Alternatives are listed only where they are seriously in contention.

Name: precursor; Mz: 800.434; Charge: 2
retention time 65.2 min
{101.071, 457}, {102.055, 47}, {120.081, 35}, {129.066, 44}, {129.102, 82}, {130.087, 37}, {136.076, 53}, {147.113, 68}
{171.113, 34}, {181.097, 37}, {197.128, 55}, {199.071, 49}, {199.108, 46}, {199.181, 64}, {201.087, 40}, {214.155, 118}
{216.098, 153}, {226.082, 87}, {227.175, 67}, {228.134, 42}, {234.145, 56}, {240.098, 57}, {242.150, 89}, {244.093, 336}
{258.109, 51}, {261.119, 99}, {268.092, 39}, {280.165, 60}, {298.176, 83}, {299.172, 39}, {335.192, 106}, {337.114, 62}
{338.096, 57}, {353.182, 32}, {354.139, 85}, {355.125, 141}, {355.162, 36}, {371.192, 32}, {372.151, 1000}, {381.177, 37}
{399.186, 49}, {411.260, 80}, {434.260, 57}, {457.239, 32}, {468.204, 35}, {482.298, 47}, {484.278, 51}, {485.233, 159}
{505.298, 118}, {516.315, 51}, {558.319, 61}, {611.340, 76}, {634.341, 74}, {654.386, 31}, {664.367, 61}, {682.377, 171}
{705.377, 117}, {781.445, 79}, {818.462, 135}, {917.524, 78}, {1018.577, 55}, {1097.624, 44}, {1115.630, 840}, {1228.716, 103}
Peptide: NEQLPTVLAEAVSTK 0.99
Chemical formula: C69H118N18O25
Explained intensity: 80%
Cleavages seen: 12 of 14
Taxon: Drosophila melanogaster
Observed mass: 1598.853 Da
Order not shown by the fragments: N1-E2, S13-T14
Marked peaks: 101.071 = Q immonium, 102.055 = E immonium, 129.102 = y1-H2O, 130.087 = y1-NH3, 147.113 = y1, 171.113 = internal AV, 181.097 = internal PT-H2O, 199.108 = internal PT, 201.087 = internal AE, 214.155 = internal QL-CO, 216.098 = a2, 226.082 = b2-H2O, 240.098 = internal EQ-H2O, 242.150 = internal QL, 244.093 = b2, 258.109 = internal EQ, 280.165 = internal PTV-H2O, 298.176 = internal PTV, 335.192 = y3, 353.182 = internal EQL-H2O, 354.139 = b3-H2O, 355.125 = b3-NH3, 371.192 = internal EQL, 372.151 = b3, 411.260 = internal LPTV, 434.260 = y4, 457.239 = a4, 468.204 = b4-NH3, 482.298 = internal PTVLA, 485.233 = b4, 505.298 = y5, 558.319 = y11++, 611.340 = internal PTVLAE, 634.341 = y6, 705.377 = y7, 818.462 = y8, 917.524 = y9, 1018.577 = y10, 1097.624 = y11-H2O, 1115.630 = y11, 1228.716 = y12

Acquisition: The sample under study is from Drosophila melanogaster. Enzyme: trypsin. Instrument = Q Exactive; fragmentation = HCD.